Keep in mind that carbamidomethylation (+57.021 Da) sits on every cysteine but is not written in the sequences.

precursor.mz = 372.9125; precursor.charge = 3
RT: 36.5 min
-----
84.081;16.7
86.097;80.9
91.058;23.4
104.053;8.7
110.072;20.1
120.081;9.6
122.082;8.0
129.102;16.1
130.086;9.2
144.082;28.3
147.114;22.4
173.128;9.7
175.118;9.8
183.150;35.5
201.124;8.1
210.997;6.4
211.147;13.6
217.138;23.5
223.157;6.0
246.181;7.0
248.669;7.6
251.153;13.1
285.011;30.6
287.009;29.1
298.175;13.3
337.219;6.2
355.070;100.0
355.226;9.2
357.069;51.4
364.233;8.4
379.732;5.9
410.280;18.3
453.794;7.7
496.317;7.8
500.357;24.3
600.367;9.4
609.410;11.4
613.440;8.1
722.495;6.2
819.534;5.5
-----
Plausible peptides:
1. PLSPILHIVK (0.99)
Modifications: none | Molecular formula: C54H93N13O12 | Matched intensity: 43% | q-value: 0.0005 | From protein: Protein transport protein Sec24B (SEC24B, O95487) | Measured neutral mass: 1115.716 Da | Residues whose order the peaks leave open: P1-L2
Peak assignments:
| m/z | ion |
|---|---|
| 84.081 | imm. K-17 |
| 86.097 | imm. L/I |
| 110.072 | imm. H |
| 129.102 | y1-18 |
| 130.086 | y1-17 |
| 147.114 | y1 |
| 183.150 | a2 |
| 211.147 | b2 |
| 246.181 | y2 |
| 248.669 | y4^2 |
| 298.175 | b3 |
| 364.233 | int ILH |
| 379.732 | b7^2 |
| 410.280 | y7^2 |
| 453.794 | y8^2 |
| 496.317 | y4 |
| 609.410 | y5 |
| 722.495 | y6 |
| 819.534 | y7 |

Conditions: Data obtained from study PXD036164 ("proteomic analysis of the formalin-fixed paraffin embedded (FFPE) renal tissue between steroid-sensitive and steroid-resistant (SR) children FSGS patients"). The biological source of the sample is Homo sapiens. Sample details: material: kidney biopsy, formalin-fixed paraffin-embedded; clinical group: focal segmental glomerulosclerosis (children). Proteins were cut into peptides with trypsin. How were the spectra acquired? On Q Exactive HF, using HCD.